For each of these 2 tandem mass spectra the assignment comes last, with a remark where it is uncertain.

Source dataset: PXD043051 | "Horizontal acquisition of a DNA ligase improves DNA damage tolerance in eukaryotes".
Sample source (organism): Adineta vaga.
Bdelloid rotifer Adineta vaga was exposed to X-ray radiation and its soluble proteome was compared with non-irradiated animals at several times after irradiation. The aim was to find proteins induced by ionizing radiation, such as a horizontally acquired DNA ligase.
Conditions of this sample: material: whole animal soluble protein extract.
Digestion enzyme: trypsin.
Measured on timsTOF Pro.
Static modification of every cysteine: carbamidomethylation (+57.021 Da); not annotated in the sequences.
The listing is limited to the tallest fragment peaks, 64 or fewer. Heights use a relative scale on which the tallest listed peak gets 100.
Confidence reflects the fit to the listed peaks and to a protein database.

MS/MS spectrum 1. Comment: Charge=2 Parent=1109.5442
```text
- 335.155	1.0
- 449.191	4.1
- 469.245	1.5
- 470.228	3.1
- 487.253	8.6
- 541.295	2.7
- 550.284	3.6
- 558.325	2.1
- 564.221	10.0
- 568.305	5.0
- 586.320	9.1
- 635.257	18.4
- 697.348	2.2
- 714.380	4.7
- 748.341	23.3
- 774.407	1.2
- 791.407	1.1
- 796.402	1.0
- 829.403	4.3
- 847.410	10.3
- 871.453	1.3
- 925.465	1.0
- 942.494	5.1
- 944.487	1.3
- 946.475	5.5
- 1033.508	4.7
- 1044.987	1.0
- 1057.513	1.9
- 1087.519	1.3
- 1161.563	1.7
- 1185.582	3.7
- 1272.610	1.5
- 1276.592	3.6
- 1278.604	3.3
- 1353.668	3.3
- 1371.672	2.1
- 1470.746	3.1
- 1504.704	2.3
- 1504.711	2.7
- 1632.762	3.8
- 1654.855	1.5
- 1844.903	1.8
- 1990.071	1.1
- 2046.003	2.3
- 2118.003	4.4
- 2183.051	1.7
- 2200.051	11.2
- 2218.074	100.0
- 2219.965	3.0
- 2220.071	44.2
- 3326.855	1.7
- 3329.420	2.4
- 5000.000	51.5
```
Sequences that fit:
#1 ATSNLIQDVDQSVVLADNCR, probability 0.45
#2 ATSNLIQDVDQSVLVADNCR, probability 0.30
Labelled peaks under the best match: y2+ = 335.155; y3+ = 449.191; b5-H2O+ = 469.245; b5-NH3+ = 470.228; b5+ = 487.253; y4+ = 564.221; y5+ = 635.257; y6+ = 748.341; y7-H2O+ = 829.403; y7+ = 847.410; b9-NH3+ = 925.465; b9+ = 942.494; y8+ = 946.475; y9+ = 1033.508; b10+ = 1057.513; y10+ = 1161.563; b11+ = 1185.582; b12+ = 1272.610; y11+ = 1276.592; b13-H2O+ = 1353.668; b13+ = 1371.672; b14+ = 1470.746; b16+ = 1654.855; y16+ = 1844.903; y18+ = 2046.003; precursor+ = 2218.074

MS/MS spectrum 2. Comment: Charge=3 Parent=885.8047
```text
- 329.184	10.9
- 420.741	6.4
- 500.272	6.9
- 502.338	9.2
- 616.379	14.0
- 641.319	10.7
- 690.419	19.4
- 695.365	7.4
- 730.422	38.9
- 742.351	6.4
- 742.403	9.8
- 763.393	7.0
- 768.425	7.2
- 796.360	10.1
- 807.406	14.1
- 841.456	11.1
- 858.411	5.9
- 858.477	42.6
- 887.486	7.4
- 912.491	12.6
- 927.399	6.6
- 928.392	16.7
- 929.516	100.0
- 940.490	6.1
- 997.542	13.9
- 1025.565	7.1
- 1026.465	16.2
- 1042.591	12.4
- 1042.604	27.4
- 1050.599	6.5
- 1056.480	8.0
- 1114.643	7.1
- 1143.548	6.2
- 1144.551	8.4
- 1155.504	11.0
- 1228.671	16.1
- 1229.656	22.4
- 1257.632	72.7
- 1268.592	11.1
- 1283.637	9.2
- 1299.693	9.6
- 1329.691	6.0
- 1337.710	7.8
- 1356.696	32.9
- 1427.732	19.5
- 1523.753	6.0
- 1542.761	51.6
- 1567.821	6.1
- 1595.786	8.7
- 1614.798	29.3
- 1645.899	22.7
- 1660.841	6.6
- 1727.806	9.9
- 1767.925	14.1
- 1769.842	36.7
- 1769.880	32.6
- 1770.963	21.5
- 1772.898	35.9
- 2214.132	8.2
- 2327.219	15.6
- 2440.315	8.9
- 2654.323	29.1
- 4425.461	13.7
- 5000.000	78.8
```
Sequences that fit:
#1 SQILGNRVEMEVADAIAQNNTLLR, probability 0.80
#2 SQILGNRVEMEVADAIAQNNTILR, probability 0.20
Labelled peaks under the best match: b3+ = 329.184; y7-H2O++ = 420.741; y4+ = 502.338; y5+ = 616.379; y6+ = 730.422; b15++ = 807.406; y7-NH3+ = 841.456; y7+ = 858.477; y8-NH3+ = 912.491; y8+ = 929.516; b9+ = 997.542; y9-NH3+ = 1025.565; y9+ = 1042.604; y11+ = 1228.671; b11+ = 1257.632; y12+ = 1299.693; b12+ = 1356.696; b13+ = 1427.732; b14+ = 1542.761; b15-H2O+ = 1595.786; y16-H2O+ = 1769.880; y20+ = 2214.132; y21+ = 2327.219; y22+ = 2440.315